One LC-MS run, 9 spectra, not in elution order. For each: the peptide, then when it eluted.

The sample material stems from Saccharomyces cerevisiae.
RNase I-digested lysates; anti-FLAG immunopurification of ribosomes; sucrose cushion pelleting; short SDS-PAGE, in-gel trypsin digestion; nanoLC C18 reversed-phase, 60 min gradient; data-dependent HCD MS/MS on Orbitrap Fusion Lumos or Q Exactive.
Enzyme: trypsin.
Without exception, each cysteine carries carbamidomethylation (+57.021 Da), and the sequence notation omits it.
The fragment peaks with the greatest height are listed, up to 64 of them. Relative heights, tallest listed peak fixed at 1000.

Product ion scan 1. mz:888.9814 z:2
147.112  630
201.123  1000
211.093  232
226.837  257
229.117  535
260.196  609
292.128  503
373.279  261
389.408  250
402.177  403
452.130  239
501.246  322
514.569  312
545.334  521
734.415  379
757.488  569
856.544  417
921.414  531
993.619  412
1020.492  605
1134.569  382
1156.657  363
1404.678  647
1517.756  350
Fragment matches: y1 +K (147.112), y2 +I (260.196), y3 +L (373.279), y5 +GD (545.334), y7 +LV (757.488), y8 +V (856.544), y9 +H (993.619), y10 +Y (1156.657), b2 +DL (229.117), b7 (921.414), b8 +V (1020.492), b12 (1404.678), b13 +L (1517.756), a2 (201.123), int. YQ (292.128), int. TYH (402.177), int. TYHV (501.246)
Shortlist:
- DLYQTYHVLVGDLIK (confident)
RT (min): 56.9

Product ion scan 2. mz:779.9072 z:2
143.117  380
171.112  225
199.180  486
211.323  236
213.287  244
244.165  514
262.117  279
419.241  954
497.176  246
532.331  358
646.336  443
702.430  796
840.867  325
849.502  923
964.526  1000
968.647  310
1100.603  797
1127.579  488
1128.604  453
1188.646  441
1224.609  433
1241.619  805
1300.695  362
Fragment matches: y3 +PFR (419.241), y4 +L (532.331), y6 +GL (702.430), y7 +F (849.502), y8 +D (964.526), y9 +Y (1127.579), y10 +N (1241.619), b2 +GL (171.112), y10-NH3 (1224.609), a2 (143.117), int. FN (262.117)
Shortlist:
- GLFNYDFGLLPFR (confident)
RT (min): 61.9

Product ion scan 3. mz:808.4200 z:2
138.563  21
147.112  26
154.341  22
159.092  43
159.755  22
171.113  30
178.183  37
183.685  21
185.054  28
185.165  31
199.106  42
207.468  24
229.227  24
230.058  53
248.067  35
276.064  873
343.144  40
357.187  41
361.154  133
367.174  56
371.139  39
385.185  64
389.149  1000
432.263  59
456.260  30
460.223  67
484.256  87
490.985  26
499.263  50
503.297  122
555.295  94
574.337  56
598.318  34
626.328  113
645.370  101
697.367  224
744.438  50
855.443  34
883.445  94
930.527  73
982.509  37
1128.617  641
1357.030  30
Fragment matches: y1 +K (147.112), y3 +WV (432.263), y4 +A (503.297), y5 +A (574.337), y6 +A (645.370), y7 +V (744.438), y10 +PTW (1128.617), b2 +CD (276.064), b3 +L (389.149), b3-H2O (371.139), a2 (248.067), a3 (361.154), int. VA (171.113), int. PT (199.106), int. PTW-H2O (367.174), int. PTW (385.185), int. VPTW (484.256), int. PTWVA (555.295), int. PTWVAA (626.328), imm. W (159.092)
Shortlist:
- CDLVPTWVAAAWVK (confident)
RT (min): 56.2

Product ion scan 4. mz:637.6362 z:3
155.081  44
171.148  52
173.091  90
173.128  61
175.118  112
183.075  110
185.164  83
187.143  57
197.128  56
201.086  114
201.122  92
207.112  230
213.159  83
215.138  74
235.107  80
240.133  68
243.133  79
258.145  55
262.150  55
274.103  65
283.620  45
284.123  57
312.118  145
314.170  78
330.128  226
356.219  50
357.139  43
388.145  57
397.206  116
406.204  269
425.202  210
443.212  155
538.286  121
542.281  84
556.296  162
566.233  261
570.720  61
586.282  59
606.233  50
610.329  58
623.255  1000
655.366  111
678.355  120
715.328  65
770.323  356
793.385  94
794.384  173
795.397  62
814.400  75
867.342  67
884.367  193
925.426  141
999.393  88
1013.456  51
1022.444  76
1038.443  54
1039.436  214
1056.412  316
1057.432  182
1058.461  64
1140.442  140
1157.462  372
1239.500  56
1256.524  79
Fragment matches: y1 +R (175.118), y2 +S (262.150), y4 +GS (406.204), y5 +C (566.233), y5++ (283.620), y6 +G (623.255), y7 +F (770.323), y8 +N (884.367), y9 +D (999.393), y10 +G (1056.412), y11 +T (1157.462), y12 +V (1256.524), b2 +EA (201.086), b3 +E (330.128), b4 +I (443.212), b5 +L (556.296), b6 +V (655.366), y6-NH3 (606.233), y8-NH3 (867.342), y11-NH3 (1140.442), y11-NH3++ (570.720), y12-NH3 (1239.500), b2-H2O (183.075), b3-H2O (312.118), b4-H2O (425.202), b5-H2O (538.286), a2 (173.091), int. VT-CO (173.128), int. LV-CO (185.164), int. VT (201.122), int. LV (213.159), int. EI-CO (215.138), int. VTG-H2O (240.133), int. EI (243.133), int. VTG (258.145), int. TGD (274.103), int. AEI (314.170), int. EIL (356.219), int. TGDN (388.145)
Shortlist:
- EAEILVVTGDNFGCGSSR (confident)
RT (min): 41.5

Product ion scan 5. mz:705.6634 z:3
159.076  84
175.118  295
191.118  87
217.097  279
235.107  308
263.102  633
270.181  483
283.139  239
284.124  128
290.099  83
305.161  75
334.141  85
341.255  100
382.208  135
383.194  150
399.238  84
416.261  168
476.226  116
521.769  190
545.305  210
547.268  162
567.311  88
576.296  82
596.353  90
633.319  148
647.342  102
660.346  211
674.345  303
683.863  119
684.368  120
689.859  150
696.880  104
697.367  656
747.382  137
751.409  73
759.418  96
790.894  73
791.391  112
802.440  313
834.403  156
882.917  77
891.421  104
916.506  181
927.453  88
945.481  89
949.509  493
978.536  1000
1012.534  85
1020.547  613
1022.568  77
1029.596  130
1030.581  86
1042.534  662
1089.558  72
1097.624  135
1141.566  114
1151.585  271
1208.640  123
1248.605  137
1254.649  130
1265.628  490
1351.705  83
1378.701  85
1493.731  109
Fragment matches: y1 +R (175.118), y4 +GAL (416.261), y5 +E (545.305), y6 +E (674.345), y7 +K (802.440), y8 +F (949.509), y9 +A (1020.547), y10 +M (1151.585), y10++ (576.296), y11 +N (1265.628), y11++ (633.319), y12 +I (1378.701), y12++ (689.859), y13 +D (1493.731), y14++ +S (790.894), y15++ +S (834.403), y16++ +N (891.421), b2 +FD (263.102), b3 +A (334.141), y4-NH3 (399.238), y11-NH3 (1248.605), y16-NH3++ (882.917), a2 (235.107), int. SSD (290.099), y14++ isotope (791.391)
Shortlist:
- FDANSSDINMAFKEEGALR (confident)
RT (min): 39.4

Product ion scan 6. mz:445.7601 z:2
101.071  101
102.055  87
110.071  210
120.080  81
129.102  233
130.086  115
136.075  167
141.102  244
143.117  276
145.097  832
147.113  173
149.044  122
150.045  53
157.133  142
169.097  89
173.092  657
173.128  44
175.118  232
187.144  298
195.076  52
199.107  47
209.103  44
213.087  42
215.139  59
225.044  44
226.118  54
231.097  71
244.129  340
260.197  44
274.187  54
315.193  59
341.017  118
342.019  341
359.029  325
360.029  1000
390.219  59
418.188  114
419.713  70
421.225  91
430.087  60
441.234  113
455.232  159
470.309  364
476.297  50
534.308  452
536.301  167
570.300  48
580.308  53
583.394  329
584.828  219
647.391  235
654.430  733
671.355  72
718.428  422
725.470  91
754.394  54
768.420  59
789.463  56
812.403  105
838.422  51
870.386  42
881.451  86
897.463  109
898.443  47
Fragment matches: y1 +R (175.118), y2 +V (274.187), y3 +M[Oxidation] (421.225), y4 +I (534.308), y5 +I (647.391), y6 +A (718.428), y7 +A (789.463), b2 +TA (173.092), b3 +A (244.129), y4-CH4SO (470.309), y5-CH4SO (583.394), y6-CH4SO (654.430), y7-CH4SO (725.470), b3-H2O (226.118), a2 (145.097)
Shortlist:
- TAAIIM[Oxidation]VR (confident)
RT (min): 26.5

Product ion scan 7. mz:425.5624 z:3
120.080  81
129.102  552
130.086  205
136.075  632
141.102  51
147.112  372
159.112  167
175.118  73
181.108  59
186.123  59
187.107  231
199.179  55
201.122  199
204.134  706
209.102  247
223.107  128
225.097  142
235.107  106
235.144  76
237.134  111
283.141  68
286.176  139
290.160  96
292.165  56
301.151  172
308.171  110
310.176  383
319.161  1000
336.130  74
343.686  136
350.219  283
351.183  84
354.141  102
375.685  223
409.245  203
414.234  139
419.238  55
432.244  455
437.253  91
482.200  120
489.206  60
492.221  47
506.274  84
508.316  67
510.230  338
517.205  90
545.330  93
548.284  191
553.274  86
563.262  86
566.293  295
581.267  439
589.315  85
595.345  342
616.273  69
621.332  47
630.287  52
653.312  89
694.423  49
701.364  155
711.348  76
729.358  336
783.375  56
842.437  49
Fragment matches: y1 +K (147.112), y2 +Y (310.176), y3 +V (409.245), y4 +V (508.316), y5 +S (595.345), y6 +V (694.423), b2 +HA (209.102), b3 +V (308.171), b5 +SD (510.230), b6 +A (581.267), y1-H2O (129.102), y1-NH3 (130.086), y2-H2O (292.165), b3-H2O (290.160), b5-H2O (492.221), b6-H2O (563.262), a2 (181.108), a6 (553.274), int. VSV (286.176), imm. Y (136.075)
Shortlist:
- HAVSDAVSVVYK (confident)
RT (min): 26.7

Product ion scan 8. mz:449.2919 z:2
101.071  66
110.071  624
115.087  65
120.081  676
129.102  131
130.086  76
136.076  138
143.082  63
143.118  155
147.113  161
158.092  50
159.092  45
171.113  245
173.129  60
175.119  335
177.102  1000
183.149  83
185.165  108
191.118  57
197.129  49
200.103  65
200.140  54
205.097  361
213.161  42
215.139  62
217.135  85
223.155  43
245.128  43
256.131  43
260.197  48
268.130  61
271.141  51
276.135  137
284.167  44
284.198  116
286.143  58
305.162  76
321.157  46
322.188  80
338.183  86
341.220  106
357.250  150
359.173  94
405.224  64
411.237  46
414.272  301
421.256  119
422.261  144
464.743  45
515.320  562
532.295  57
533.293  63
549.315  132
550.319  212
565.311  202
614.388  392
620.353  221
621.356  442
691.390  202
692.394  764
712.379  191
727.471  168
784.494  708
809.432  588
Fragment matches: y1 +K (147.113), y2 +I (260.197), y3 +P (357.250), y4 +G (414.272), y5 +T (515.320), y6 +V (614.388), y7 +L (727.471), y8 +G (784.494), b2 +LG (171.113), b3 +L (284.198), y1-H2O (129.102), y1-NH3 (130.086), a2 (143.118), int. TGP (256.131)
Shortlist:
- LGLVTGPIK (confident)
Likely interfering peptide: GFAAQVFR (2+, m/z 448.24): y1 (175.119), b2 (205.097), b3 (276.135), y2 (322.188), y3 (421.256), y4 (549.315), y5 (620.353), y6 (691.390)
RT (min): 33.7

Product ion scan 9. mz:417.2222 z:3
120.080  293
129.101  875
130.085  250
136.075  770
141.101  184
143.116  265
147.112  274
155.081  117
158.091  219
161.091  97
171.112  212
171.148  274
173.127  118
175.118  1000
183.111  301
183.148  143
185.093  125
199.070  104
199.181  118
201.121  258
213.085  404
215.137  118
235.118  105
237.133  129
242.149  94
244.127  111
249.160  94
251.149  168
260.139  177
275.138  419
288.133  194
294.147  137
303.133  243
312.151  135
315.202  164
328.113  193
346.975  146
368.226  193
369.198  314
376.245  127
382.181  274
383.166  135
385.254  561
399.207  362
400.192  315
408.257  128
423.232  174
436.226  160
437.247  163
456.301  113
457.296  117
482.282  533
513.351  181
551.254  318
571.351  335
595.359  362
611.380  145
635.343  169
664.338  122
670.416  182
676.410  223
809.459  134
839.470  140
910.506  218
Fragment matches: y1 +R (175.118), y3 +GH (369.198), y4 +I (482.282), y5 +I (595.359), y7 +DV (809.459), y1-NH3 (158.091), a2 (201.121)
Shortlist:
- VEDPDVIIGHR (confident)
RT (min): 27.7